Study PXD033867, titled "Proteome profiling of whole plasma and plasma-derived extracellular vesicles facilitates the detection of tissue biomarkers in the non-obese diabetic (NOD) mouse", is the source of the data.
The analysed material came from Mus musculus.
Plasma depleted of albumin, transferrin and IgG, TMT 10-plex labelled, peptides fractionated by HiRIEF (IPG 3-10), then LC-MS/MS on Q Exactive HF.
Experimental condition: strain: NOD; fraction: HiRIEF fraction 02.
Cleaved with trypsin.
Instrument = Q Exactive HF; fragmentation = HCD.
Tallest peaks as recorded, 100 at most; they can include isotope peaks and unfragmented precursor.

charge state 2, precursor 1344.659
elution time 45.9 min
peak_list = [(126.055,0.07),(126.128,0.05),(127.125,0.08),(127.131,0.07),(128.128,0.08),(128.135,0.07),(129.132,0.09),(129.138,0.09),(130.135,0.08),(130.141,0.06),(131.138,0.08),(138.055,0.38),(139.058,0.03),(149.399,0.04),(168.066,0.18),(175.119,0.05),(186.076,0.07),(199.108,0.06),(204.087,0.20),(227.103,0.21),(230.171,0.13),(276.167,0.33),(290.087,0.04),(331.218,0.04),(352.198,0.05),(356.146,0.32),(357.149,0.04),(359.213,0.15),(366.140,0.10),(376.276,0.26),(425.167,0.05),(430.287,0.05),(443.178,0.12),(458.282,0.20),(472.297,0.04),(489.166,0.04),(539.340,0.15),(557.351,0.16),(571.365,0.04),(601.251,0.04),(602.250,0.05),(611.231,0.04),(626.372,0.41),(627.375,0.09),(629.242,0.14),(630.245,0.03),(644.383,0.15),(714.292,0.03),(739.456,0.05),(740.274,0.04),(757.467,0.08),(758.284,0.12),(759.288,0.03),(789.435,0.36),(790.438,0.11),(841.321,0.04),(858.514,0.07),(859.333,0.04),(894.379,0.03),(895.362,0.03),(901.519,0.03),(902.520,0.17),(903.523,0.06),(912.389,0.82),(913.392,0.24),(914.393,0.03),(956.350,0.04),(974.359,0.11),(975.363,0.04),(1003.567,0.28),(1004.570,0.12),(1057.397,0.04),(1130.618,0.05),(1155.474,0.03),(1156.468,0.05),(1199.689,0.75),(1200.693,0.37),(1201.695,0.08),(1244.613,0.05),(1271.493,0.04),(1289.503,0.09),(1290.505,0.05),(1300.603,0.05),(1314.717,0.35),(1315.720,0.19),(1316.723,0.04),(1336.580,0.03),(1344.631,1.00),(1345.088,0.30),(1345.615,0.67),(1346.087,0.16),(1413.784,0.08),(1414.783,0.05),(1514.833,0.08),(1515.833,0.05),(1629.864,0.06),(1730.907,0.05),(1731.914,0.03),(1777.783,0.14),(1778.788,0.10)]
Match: SLPEESGEETDTVDPVTLYSYK[+229.1629]
Est. probability: 0.99
Could also be: none
Mods: a TMT 6/10/11-plex tag on K22 | Chemical formula: C115[13C]4H183N24[15N]O45 | Theoretical neutral mass: 2687.2904 Da | Matched intensity: 43% | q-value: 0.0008 | Protein's organism: Mus musculus | Measured neutral mass: 2687.303 Da | Residues the ladder does not order: S1-E9, P15-V16
Fragment assignments: y1 = 376.276; y2 = 539.340; y3 = 626.372; y4 = 789.435; y5 = 902.520; y6 = 1003.567; y8 = 1199.689; y9 = 1314.717; y10 = 1413.784; y11 = 1514.833; y12 = 1629.864; y13 = 1730.907; b11-18 = 1156.468; int(PEE) = 356.146; int(PEES) = 443.178; int(PEESGE) = 629.242; whole tag = 230.171; reporter ion = 126.128; reporter ion = 127.125; reporter ion = 127.131; reporter ion = 128.128; reporter ion = 128.135; reporter ion = 129.132; reporter ion = 129.138; reporter ion = 130.135; reporter ion = 130.141; reporter ion = 131.138; int(PEE) isotope = 357.149; y3 isotope = 627.375; int(PEESGE) isotope = 630.245; y4 isotope = 790.438; y5 isotope = 903.523; y6 isotope = 1004.570; y8 isotope = 1200.693; y8 2nd isotope = 1201.695; y9 isotope = 1315.720; y9 2nd isotope = 1316.723; y10 isotope = 1414.783; y11 isotope = 1515.833; y13 isotope = 1731.914